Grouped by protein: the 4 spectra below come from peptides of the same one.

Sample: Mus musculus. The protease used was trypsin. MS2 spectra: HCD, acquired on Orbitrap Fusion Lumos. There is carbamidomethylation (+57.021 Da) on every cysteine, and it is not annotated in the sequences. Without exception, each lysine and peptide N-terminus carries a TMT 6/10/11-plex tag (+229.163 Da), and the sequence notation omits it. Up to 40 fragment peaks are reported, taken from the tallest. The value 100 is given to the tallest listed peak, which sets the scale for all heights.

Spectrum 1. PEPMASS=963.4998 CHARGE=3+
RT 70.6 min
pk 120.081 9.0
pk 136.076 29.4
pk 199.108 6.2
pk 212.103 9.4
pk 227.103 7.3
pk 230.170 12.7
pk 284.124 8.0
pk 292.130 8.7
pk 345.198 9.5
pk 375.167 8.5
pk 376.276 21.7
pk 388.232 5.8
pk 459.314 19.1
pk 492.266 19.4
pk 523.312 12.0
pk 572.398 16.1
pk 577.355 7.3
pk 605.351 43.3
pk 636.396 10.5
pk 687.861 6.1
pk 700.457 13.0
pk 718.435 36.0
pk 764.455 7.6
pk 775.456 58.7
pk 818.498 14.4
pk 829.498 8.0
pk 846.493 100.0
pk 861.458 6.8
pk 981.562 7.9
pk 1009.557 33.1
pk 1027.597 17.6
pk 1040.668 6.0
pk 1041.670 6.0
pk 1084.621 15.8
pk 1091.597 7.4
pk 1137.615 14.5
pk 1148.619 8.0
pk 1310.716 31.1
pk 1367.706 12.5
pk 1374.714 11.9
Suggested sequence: DFLLGAYQTEFPEGPTEQLM(+15.99)K
Conf.: confident, 99%
Fragment annotation:
pk 120.081 9.0 <imm F>
pk 136.076 29.4 <imm Y>
pk 199.108 6.2 <internal PT>
pk 212.103 9.4 <?>
pk 227.103 7.3 <internal PE>
pk 230.170 12.7 <tag ion>
pk 284.124 8.0 <internal PEG>
pk 292.130 8.7 <internal YQ>
pk 345.198 9.5 <b(1)>
pk 375.167 8.5 <?>
pk 376.276 21.7 <y(1)>
pk 388.232 5.8 <?>
pk 459.314 19.1 <y(2)-CH4SO>
pk 492.266 19.4 <b(2)>
pk 523.312 12.0 <y(2)>
pk 572.398 16.1 <y(3)-CH4SO>
pk 577.355 7.3 <a(3)>
pk 605.351 43.3 <b(3)>
pk 636.396 10.5 <y(3)>
pk 687.861 6.1 <y(10)^2+>
pk 700.457 13.0 <y(4)-CH4SO>
pk 718.435 36.0 <b(4)>
pk 764.455 7.6 <y(4)>
pk 775.456 58.7 <b(5)>
pk 818.498 14.4 <a(6)>
pk 829.498 8.0 <y(5)-CH4SO>
pk 846.493 100.0 <b(6)>
pk 861.458 6.8 <?>
pk 981.562 7.9 <a(7)>
pk 1009.557 33.1 <b(7)>
pk 1027.597 17.6 <y(7)-CH4SO>
pk 1040.668 6.0 <?>
pk 1041.670 6.0 <?>
pk 1084.621 15.8 <y(8)-CH4SO>
pk 1091.597 7.4 <y(7)>
pk 1137.615 14.5 <b(8)>
pk 1148.619 8.0 <y(8)>
pk 1310.716 31.1 <y(10)-CH4SO>
pk 1367.706 12.5 <b(10)>
pk 1374.714 11.9 <y(10)>

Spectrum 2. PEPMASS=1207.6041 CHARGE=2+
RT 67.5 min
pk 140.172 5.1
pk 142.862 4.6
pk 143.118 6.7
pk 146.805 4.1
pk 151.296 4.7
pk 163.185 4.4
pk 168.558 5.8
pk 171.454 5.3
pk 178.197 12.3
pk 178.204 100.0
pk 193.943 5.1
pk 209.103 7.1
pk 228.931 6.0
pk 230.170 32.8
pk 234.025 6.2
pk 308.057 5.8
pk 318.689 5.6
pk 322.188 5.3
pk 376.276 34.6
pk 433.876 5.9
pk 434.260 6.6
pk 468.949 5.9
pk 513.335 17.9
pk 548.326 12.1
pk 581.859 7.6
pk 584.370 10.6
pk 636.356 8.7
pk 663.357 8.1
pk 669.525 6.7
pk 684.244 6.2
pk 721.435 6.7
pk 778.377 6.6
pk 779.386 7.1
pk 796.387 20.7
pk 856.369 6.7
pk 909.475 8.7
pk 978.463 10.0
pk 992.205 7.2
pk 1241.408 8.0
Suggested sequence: GFTTCIVTNNWLDDGDK
Conf.: confident, 99%
Fragment annotation:
pk 140.172 5.1 <?>
pk 142.862 4.6 <?>
pk 143.118 6.7 <?>
pk 146.805 4.1 <?>
pk 151.296 4.7 <?>
pk 163.185 4.4 <?>
pk 168.558 5.8 <?>
pk 171.454 5.3 <?>
pk 178.197 12.3 <?>
pk 178.204 100.0 <?>
pk 193.943 5.1 <?>
pk 209.103 7.1 <?>
pk 228.931 6.0 <?>
pk 230.170 32.8 <tag ion>
pk 234.025 6.2 <?>
pk 308.057 5.8 <?>
pk 318.689 5.6 <?>
pk 322.188 5.3 <?>
pk 376.276 34.6 <y(1)>
pk 433.876 5.9 <?>
pk 434.260 6.6 <b(2)>
pk 468.949 5.9 <?>
pk 513.335 17.9 <?>
pk 548.326 12.1 <y(3)>
pk 581.859 7.6 <?>
pk 584.370 10.6 <?>
pk 636.356 8.7 <b(4)>
pk 663.357 8.1 <y(4)>
pk 669.525 6.7 <?>
pk 684.244 6.2 <?>
pk 721.435 6.7 <?>
pk 778.377 6.6 <y(5)>
pk 779.386 7.1 <?>
pk 796.387 20.7 <b(5)>
pk 856.369 6.7 <?>
pk 909.475 8.7 <b(6)>
pk 978.463 10.0 <?>
pk 992.205 7.2 <?>
pk 1241.408 8.0 <?>

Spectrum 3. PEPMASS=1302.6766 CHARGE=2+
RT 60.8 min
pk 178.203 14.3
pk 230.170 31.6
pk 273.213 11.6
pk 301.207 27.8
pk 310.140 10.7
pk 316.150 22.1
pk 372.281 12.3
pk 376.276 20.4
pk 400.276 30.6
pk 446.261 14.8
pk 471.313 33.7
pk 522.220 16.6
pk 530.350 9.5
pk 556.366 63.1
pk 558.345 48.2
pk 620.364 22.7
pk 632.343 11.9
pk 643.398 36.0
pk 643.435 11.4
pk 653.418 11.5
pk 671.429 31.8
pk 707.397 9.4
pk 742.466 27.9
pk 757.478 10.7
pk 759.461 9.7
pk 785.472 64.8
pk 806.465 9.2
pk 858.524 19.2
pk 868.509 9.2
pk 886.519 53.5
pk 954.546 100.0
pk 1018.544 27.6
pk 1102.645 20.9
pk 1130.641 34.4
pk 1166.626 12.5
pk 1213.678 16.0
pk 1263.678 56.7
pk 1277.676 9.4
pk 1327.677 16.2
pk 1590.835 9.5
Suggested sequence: AVASLNTPFM(+15.99)PPDPDVSPM(+15.99)K
Conf.: confident, 99%
Fragment annotation:
pk 178.203 14.3 <?>
pk 230.170 31.6 <tag ion>
pk 273.213 11.6 <a(1)>
pk 301.207 27.8 <b(1)>
pk 310.140 10.7 <internal PPD>
pk 316.150 22.1 <?>
pk 372.281 12.3 <a(2)>
pk 376.276 20.4 <y(1)>
pk 400.276 30.6 <b(2)>
pk 446.261 14.8 <?>
pk 471.313 33.7 <b(3)>
pk 522.220 16.6 <internal PPDPD>
pk 530.350 9.5 <a(4)>
pk 556.366 63.1 <y(3)-CH4SO>
pk 558.345 48.2 <b(4)>
pk 620.364 22.7 <y(3)>
pk 632.343 11.9 <?>
pk 643.398 36.0 <y(4)-CH4SO>
pk 643.435 11.4 <a(5)>
pk 653.418 11.5 <b(5)-H2O>
pk 671.429 31.8 <b(5)>
pk 707.397 9.4 <y(4)>
pk 742.466 27.9 <y(5)-CH4SO>
pk 757.478 10.7 <a(6)>
pk 759.461 9.7 <?>
pk 785.472 64.8 <b(6)>
pk 806.465 9.2 <y(5)>
pk 858.524 19.2 <a(7)>
pk 868.509 9.2 <b(7)-H2O>
pk 886.519 53.5 <b(7)>
pk 954.546 100.0 <y(7)-CH4SO>
pk 1018.544 27.6 <y(7)>
pk 1102.645 20.9 <a(9)>
pk 1130.641 34.4 <b(9)>
pk 1166.626 12.5 <y(9)-CH4SO>
pk 1213.678 16.0 <b(10)-CH4SO>
pk 1263.678 56.7 <y(10)-CH4SO>
pk 1277.676 9.4 <b(10)>
pk 1327.677 16.2 <y(10)>
pk 1590.835 9.5 <?>

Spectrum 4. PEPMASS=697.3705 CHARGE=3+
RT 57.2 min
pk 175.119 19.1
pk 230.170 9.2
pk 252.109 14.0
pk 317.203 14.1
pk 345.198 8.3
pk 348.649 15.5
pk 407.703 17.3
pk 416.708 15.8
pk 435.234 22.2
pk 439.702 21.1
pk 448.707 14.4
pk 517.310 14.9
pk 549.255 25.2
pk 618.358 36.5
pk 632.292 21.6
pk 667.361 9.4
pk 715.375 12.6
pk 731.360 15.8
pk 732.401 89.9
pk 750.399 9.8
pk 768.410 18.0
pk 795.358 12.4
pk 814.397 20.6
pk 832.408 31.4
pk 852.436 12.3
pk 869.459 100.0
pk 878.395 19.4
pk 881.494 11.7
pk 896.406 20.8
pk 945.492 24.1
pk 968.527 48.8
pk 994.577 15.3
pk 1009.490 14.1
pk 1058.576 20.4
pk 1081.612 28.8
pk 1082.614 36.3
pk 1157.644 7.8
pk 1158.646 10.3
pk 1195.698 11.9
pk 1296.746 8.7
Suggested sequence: DM(+15.99)GM(+15.99)VTILVHNTASALR
Conf.: confident, 99%
Fragment annotation:
pk 175.119 19.1 <y(1)>
pk 230.170 9.2 <tag ion>
pk 252.109 14.0 <internal HN>
pk 317.203 14.1 <a(1)>
pk 345.198 8.3 <b(1)>
pk 348.649 15.5 <?>
pk 407.703 17.3 <?>
pk 416.708 15.8 <?>
pk 435.234 22.2 <y(8)^2+>
pk 439.702 21.1 <?>
pk 448.707 14.4 <?>
pk 517.310 14.9 <y(5)>
pk 549.255 25.2 <b(3)>
pk 618.358 36.5 <y(6)>
pk 632.292 21.6 <b(4)-CH4SO>
pk 667.361 9.4 <?>
pk 715.375 12.6 <y(7)-NH3>
pk 731.360 15.8 <b(5)-CH4SO>
pk 732.401 89.9 <y(7)>
pk 750.399 9.8 <?>
pk 768.410 18.0 <?>
pk 795.358 12.4 <b(5)>
pk 814.397 20.6 <b(13)-NH3^2+>
pk 832.408 31.4 <b(6)-CH4SO>
pk 852.436 12.3 <y(8)-NH3>
pk 869.459 100.0 <y(8)>
pk 878.395 19.4 <b(6)-H2O>
pk 881.494 11.7 <?>
pk 896.406 20.8 <b(6)>
pk 945.492 24.1 <b(7)-CH4SO>
pk 968.527 48.8 <y(9)>
pk 994.577 15.3 <?>
pk 1009.490 14.1 <b(7)>
pk 1058.576 20.4 <b(8)-CH4SO>
pk 1081.612 28.8 <y(10)>
pk 1082.614 36.3 <y(10) M+1>
pk 1157.644 7.8 <b(9)-CH4SO>
pk 1158.646 10.3 <b(9)-CH4SO M+1>
pk 1195.698 11.9 <?>
pk 1296.746 8.7 <?>

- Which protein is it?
  Bifunctional epoxide hydrolase 2 (Ephx2, P34914).

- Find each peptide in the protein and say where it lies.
  DFLLGAYQTEFPEGPTEQLMK (35-55), GFTTCIVTNNWLDDGDK (116-132), DMGMVTILVHNTASALR (195-211), AVASLNTPFMPPDPDVSPMK (352-371).

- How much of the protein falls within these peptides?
  Covered: 75 of 554 residues = 14%.